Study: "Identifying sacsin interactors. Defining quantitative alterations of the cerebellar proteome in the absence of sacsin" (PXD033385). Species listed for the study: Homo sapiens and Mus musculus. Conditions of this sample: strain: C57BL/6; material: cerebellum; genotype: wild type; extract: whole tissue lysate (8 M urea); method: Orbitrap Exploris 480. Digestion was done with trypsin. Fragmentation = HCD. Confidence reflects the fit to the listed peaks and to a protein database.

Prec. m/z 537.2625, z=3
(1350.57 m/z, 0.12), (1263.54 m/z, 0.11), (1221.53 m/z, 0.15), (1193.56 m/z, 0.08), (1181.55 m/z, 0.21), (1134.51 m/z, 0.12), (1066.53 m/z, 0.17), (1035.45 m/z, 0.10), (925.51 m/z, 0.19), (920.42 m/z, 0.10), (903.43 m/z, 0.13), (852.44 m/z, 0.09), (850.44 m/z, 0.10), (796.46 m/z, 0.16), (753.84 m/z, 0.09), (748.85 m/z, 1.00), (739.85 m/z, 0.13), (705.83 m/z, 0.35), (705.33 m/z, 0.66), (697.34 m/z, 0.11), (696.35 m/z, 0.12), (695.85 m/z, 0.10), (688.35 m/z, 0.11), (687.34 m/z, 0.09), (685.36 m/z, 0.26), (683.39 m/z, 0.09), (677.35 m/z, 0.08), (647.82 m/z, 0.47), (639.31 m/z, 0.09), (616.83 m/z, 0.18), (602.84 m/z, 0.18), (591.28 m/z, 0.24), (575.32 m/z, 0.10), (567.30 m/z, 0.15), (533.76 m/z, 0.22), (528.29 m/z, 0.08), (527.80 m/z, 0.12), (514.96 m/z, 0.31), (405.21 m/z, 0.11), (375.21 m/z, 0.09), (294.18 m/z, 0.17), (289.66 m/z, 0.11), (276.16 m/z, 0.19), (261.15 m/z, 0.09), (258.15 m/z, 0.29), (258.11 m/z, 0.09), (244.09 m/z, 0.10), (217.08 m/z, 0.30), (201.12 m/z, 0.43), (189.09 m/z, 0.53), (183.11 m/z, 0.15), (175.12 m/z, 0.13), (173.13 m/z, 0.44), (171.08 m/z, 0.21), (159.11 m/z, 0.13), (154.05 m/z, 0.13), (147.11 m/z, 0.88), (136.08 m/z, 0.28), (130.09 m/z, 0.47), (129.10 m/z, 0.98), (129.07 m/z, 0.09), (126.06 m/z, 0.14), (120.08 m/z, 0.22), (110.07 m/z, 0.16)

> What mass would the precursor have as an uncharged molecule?
First m/z − 1.00728, then × 3: 1608.766 Da.

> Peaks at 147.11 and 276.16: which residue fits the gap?
That is a gap of 129.05, so it matches glutamate (E) (residue mass 129.04).

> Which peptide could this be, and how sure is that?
{"LSDLDSETRSMVEK": "99%"}

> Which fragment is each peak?
129.10	y1-H2O+
130.09	y1-NH3+
147.11	y1+
173.13	a2+
183.11	b2-H2O+
189.09	SE-CO internal
201.12	b2+
217.08	SE internal
258.15	y2-H2O+
276.16	y2+
533.76	y9++
591.28	y10++
647.82	y11++
705.33	y12++
739.85	y13-H2O++
748.85	y13++
850.44	y7+
1181.55	y10+

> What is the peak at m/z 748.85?
Peak m/z 748.85 -> y13++: the last 13 residues (SDLDSETRSMVEK), charge 2+.

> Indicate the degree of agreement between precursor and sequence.
Since the calculated m/z is 537.2628, the error works out to -0.5 ppm.

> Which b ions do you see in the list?
b2.

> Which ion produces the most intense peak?
Identity of m/z 748.85: y13++ - the last 13 residues (SDLDSETRSMVEK), charge 2+.